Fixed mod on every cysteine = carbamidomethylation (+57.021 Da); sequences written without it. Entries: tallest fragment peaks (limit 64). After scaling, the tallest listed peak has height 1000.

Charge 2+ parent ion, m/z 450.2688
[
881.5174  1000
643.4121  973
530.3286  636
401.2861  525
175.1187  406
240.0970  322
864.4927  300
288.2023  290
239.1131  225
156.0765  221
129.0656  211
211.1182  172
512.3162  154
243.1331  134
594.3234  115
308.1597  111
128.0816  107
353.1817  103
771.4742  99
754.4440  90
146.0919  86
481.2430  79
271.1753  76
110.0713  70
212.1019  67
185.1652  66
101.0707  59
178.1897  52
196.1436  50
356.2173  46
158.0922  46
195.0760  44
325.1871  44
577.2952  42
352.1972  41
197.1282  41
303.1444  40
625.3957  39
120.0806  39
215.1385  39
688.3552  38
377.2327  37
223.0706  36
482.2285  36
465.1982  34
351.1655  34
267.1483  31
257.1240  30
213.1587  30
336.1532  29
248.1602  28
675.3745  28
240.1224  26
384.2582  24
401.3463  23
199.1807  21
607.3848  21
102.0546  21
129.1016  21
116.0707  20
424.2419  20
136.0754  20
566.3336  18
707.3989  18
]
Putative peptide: QQLELIR
Est. probability: 75%
Runners-up: QQLELLR (confidence 10%); QQIELIR (confidence 10%)
These differ only by I and L, which have the same mass.
Measured neutral mass: 898.523 Da
Peak identities under the best match:
mz,ion
175.1187,y1+
288.2023,y2+
401.2861,y3+
530.3286,y4+
643.4121,y5+
771.4742,y6+
257.1240,b2+
158.0922,y1-NH3+
271.1753,y2-NH3+
384.2582,y3-NH3+
512.3162,y4-H2O+
625.3957,y5-H2O+
754.4440,y6-NH3+
377.2327,y6-H2O++
239.1131,b2-H2O+
240.0970,b2-NH3+
352.1972,b3-H2O+
353.1817,b3-NH3+
481.2430,b4-H2O+
482.2285,b4-NH3+
594.3234,b5-H2O+
101.0707,a1+
215.1385,LE-CO internal
243.1331,LE internal
356.2173,LEL internal
102.0546,Imm-E

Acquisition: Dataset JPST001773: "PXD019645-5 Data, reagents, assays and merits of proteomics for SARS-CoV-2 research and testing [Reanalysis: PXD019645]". Enzymatic digestion was performed using trypsin. Analysis was carried out on Orbitrap Fusion Lumos.